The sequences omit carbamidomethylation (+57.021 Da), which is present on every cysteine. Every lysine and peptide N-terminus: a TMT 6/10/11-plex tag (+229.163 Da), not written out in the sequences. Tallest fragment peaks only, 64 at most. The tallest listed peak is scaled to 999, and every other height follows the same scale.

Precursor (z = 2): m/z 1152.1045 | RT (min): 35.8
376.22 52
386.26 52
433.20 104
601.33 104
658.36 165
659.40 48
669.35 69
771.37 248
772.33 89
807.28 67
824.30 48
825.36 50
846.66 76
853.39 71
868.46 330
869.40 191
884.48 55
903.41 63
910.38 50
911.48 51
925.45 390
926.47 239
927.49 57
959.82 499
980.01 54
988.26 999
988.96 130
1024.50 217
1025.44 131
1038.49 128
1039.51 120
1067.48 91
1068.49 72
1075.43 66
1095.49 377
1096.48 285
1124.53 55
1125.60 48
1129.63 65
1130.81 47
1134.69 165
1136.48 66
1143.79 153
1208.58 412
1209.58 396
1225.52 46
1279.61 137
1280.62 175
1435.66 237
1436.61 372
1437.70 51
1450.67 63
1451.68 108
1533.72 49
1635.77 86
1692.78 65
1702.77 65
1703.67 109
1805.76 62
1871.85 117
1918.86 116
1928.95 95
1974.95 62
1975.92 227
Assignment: VGP(+15.99)P(+15.99)GPSGNAGP(+15.99)P(+15.99)GPP(+15.99)GPAGK
Confidence: moderate
Observed mass: 2302.194 Da
Assignments: 376.22 -> y(1)+, 433.20 -> y(2)+, 601.33 -> y(4)+, 658.36 -> y(5)+, 771.37 -> y(6)+, 868.46 -> y(7)+, 925.45 -> y(8)+, 1038.49 -> y(9)+, 1208.58 -> y(11)+, 1279.61 -> y(12)+, 1450.67 -> y(14)+, 846.66 -> y(17)++, 903.41 -> y(18)++, 959.82 -> y(19)++, 1974.95 -> y(20)+, 988.26 -> y(20)++, 386.26 -> b(2)+, 669.35 -> b(5)+, 853.39 -> b(7)+, 910.38 -> b(8)+, 1024.50 -> b(9)+, 1095.49 -> b(10)+, 1435.66 -> b(14)+, 1702.77 -> b(17)+, 825.36 -> a(7)+, 1067.48 -> a(10)+, 1124.53 -> a(11)+, 1143.79 -> precursor-NH3++, 659.40 -> y(5)+ isotope, 772.33 -> y(6)+ isotope, 869.40 -> y(7)+ isotope, 926.47 -> y(8)+ isotope, 1025.44 -> b(9)+ isotope, 1096.48 -> b(10)+ isotope, 1209.58 -> y(11)+ isotope

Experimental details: Sample species: Homo sapiens. The proteins had been digested by trypsin. Spectra were acquired by CID fragmentation; the instrument was Orbitrap Fusion. MS2 resolution: low (0.5 m/z tolerance).